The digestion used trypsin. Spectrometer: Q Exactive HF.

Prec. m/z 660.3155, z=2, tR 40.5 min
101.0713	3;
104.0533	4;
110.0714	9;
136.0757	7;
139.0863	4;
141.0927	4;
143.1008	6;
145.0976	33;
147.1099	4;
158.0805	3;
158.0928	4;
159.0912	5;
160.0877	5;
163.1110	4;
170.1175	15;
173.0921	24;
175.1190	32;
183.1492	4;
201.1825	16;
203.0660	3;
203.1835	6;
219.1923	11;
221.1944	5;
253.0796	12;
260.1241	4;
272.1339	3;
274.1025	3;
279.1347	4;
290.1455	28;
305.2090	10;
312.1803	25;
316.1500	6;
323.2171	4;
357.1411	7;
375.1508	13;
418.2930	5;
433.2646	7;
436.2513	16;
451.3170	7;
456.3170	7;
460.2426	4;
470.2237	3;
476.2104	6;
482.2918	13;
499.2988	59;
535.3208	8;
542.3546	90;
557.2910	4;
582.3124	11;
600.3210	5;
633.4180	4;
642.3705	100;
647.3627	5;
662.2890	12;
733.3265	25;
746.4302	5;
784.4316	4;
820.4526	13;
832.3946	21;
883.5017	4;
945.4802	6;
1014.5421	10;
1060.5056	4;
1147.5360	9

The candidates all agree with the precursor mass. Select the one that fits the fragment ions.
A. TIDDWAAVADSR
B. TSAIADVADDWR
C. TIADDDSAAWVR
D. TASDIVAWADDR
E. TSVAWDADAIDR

D, which is TASDIVAWADDR.

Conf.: 99%
Fragment ions: y1 at 175.12, y2 at 290.15, y4 at 476.21, y5 at 662.29, y6 at 733.33, y7 at 832.39, y8 at 945.48, y9 at 1060.51, y10 at 1147.54, b2 at 173.09, b3 at 260.12, b4 at 375.15, y1-17 at 158.09, y2-18 at 272.13, b4-18 at 357.14, b5-18 at 470.22, a2 at 145.10, internal ASD at 274.10, internal SDI at 316.15, W immonium at 159.09